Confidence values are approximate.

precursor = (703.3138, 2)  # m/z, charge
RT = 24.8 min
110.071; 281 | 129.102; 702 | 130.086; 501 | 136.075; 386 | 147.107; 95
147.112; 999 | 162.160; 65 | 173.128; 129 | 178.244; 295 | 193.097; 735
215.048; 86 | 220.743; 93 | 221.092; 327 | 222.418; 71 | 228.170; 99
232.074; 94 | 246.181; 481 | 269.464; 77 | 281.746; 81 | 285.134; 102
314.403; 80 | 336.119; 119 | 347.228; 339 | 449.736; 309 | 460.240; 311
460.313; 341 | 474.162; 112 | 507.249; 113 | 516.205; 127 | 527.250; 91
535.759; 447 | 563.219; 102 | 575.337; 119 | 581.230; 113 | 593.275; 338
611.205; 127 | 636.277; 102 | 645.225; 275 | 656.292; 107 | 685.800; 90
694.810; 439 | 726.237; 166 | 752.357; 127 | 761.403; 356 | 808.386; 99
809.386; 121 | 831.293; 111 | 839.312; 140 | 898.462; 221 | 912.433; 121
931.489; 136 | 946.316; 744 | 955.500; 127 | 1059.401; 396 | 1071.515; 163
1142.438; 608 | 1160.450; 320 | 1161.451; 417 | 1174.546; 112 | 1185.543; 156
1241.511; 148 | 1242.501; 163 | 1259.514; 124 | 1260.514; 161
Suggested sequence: GYDGN[Deamidated]HGEDITVK - 98%
Theoretical neutral mass: 1404.6157 Da
Backbone bonds with an ion: 10 of 12
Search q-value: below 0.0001
Residues the ladder does not order: G1-Y2, G7-E8
Interpreted peaks: {"y1": 147.112, "y2": 246.181, "y3": 347.228, "y4": 460.313, "y5": 575.337, "y7": 761.403, "y8": 898.462, "y8^2+": 449.736, "y9^2+": 507.249, "y10^2+": 535.759, "y11": 1185.543, "y11^2+": 593.275, "b2": 221.092, "b3": 336.119, "b6": 645.225, "b8": 831.293, "b9": 946.316, "b10": 1059.401, "b11": 1160.450, "b12": 1259.514, "y1-H2O": 129.102, "y1-NH3": 130.086, "y2-H2O": 228.170, "y10-NH3^2+": 527.250, "b11-H2O": 1142.438, "b12-H2O": 1241.511, "b12-NH3": 1242.501, "a2": 193.097, "imm H": 110.071, "imm Y": 136.075, "b11 13C": 1161.451, "b12 13C": 1260.514}

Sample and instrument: Organism of origin: Prevotella intermedia ATCC 25611 = DSM 20706. The peptides come from proteins digested with trypsin. Fragment spectra were generated by HCD and measured on Orbitrap Fusion Lumos.